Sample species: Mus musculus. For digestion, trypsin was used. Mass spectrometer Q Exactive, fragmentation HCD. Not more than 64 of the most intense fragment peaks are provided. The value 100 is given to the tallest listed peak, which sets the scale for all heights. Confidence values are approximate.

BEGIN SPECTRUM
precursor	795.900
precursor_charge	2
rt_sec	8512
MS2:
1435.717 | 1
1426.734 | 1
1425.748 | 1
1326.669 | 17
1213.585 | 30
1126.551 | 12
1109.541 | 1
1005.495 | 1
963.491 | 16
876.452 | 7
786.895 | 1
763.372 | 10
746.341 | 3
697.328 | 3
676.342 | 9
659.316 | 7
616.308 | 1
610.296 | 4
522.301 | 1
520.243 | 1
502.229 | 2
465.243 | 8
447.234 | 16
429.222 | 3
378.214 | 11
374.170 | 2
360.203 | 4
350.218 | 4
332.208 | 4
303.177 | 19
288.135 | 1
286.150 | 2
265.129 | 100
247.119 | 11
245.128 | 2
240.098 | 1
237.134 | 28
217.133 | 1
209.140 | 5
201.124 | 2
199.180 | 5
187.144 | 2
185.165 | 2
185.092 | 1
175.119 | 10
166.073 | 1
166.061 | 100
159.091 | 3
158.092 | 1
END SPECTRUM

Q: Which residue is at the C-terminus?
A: R (arginine).

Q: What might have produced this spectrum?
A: (+27.99)-HVISYSLSPFEQR 90%

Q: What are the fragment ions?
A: 175.119 (y1), 303.177 (y2), 676.342 (y5), 763.372 (y6), 876.452 (y7), 963.491 (y8), 1126.551 (y9), 1213.585 (y10), 1326.669 (y11), 1425.748 (y12), 166.061 (b1), 265.129 (b2), 378.214 (b3), 465.243 (b4), 158.092 (y1-NH3), 286.150 (y2-NH3), 659.316 (y5-NH3), 746.341 (y6-NH3), 247.119 (b2-H2O), 360.203 (b3-H2O), 447.234 (b4-H2O), 610.296 (b5-H2O), 697.328 (b6-H2O), 237.134 (a2), 350.218 (a3), 786.895 (precursor-H2O^2), 185.092 (int(SP)), 201.124 (int(IS)), 217.133 (int(PF-CO)), 245.128 (int(PF)), 374.170 (int(PFE)), 502.229 (int(PFEQ))

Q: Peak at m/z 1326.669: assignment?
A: m/z 1326.669 = y11; the last 11 residues (ISYSLSPFEQR), charge 1+.

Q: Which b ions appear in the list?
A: b1, b2, b3 and b4.

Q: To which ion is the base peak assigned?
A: m/z 265.129 = b2; the first 2 residues (HV), charge 1+.

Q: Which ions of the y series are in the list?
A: y1, y2, y5, y6, y7, y8, y9, y10, y11 and y12.